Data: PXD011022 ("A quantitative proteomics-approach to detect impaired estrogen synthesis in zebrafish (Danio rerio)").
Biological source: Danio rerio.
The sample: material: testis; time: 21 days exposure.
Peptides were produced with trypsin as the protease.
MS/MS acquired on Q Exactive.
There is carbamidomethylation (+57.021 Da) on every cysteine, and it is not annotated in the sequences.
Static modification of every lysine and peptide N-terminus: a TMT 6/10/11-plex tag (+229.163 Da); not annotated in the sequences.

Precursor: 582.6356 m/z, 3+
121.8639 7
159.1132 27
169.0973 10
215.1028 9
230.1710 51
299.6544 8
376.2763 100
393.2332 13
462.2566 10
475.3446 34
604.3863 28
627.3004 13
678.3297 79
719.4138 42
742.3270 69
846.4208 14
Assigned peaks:
y1: 376.2763
y2: 475.3446
y3: 604.3863
y4: 719.4138
b1: 393.2332
b3: 627.3004
b4: 742.3270
b2-H2O: 462.2566
b4-CH4SO: 678.3297
internal-DV: 215.1028
whole tag: 230.1710
Sequences that fit: {"YSM(ox)DVSVDEVK": "firm, 99%"}
Mods: oxidation on M3 | Formula: C70[13C]8H126N14[15N]2O26S | Mass error: -6.3 ppm | Share of listed intensity explained: 87% | Cleavages seen: 7 of 10 | Protein match: glutamate dehydrogenase [NAD(P)(+)] (glud1b, Q6P3L9) | Taxon: Danio rerio | Order taken from the database: S2-M3, V5-V7